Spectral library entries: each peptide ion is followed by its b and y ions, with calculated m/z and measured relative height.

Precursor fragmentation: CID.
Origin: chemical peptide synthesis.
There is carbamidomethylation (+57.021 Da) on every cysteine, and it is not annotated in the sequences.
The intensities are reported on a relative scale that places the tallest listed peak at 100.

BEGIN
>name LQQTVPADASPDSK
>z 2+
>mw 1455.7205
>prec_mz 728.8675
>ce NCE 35
Mass | INTENSITY % | label
234.145 | 1 | y2
242.150 | 4 | b2
349.172 | 1 | y3
360.164 | 1 | y7^2
370.208 | 3 | b3
444.209 | 1 | y9^2
446.225 | 4 | y4
471.256 | 3 | b4
493.743 | 1 | y10^2
533.257 | 3 | y5
544.267 | 1 | y11^2
570.325 | 28 | b5
604.294 | 3 | y6
608.296 | 5 | y12^2
667.377 | 1 | b6
672.326 | 1 | y13^2
738.414 | 1 | b7
790.358 | 1 | y8
853.441 | 1 | b8
887.411 | 100 | y9
924.479 | 1 | b9
986.479 | 6 | y10
1011.511 | 3 | b10
1087.527 | 7 | y11
1108.563 | 1 | b11
1215.585 | 8 | y12
1223.590 | 1 | b12
1310.622 | 1 | b13
1343.644 | 1 | y13
END

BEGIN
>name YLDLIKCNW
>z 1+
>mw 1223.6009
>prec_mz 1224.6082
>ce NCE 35
Mass | INTENSITY % | label
392.182 | 30 | b3
479.171 | 10 | y3
505.266 | 45 | b4
607.266 | 100 | y4
618.350 | 60 | b5
720.350 | 24 | y5
746.445 | 11 | b6
833.434 | 42 | y6
906.475 | 81 | b7
948.461 | 29 | y7
1020.518 | 82 | b8
1061.545 | 3 | y8
END

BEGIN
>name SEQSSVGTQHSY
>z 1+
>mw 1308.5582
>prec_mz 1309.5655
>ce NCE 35
Mass | INTENSITY % | label
406.172 | 9 | y3
432.173 | 2 | b4
519.205 | 1 | b5
534.231 | 5 | y4
618.273 | 4 | b6
635.278 | 9 | y5
675.294 | 4 | b7
692.300 | 56 | y6
776.342 | 3 | b8
791.368 | 22 | y7
878.400 | 25 | y8
904.401 | 8 | b9
965.432 | 26 | y9
1041.460 | 88 | b10
1093.491 | 20 | y10
1128.492 | 100 | b11
1222.533 | 2 | y11
END